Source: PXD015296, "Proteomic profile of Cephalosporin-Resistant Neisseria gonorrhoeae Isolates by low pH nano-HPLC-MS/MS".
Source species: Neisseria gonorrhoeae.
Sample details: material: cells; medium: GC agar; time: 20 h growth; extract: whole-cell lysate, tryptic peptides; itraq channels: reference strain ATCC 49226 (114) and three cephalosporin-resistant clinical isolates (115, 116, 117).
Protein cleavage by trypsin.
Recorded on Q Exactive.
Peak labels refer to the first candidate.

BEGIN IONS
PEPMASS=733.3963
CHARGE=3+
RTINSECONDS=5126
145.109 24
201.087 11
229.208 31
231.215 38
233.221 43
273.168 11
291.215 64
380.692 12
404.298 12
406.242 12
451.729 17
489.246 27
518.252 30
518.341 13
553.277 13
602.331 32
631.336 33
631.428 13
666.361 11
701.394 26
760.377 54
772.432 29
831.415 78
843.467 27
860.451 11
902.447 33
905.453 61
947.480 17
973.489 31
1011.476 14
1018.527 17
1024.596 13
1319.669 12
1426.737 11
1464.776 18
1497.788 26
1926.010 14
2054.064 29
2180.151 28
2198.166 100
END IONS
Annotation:
m/z 291.215: y1+
m/z 404.298: y2+
m/z 518.341: y3+
m/z 631.428: y4+
m/z 1426.737: y12+
m/z 1497.788: y13+
m/z 1926.010: y17+
m/z 273.168: b1+
m/z 489.246: b3+
m/z 602.331: b4+
m/z 701.394: b5+
m/z 772.432: b6+
m/z 843.467: b7+
m/z 2198.166: parent+
m/z 145.109: whole tag
Leading candidate: [iTRAQ4plex]-QTDLVAAMAETGNVINIK[iTRAQ4plex] with a sodium ion in place of a proton (+21.982 Da); the site is not settled (prob. 90%)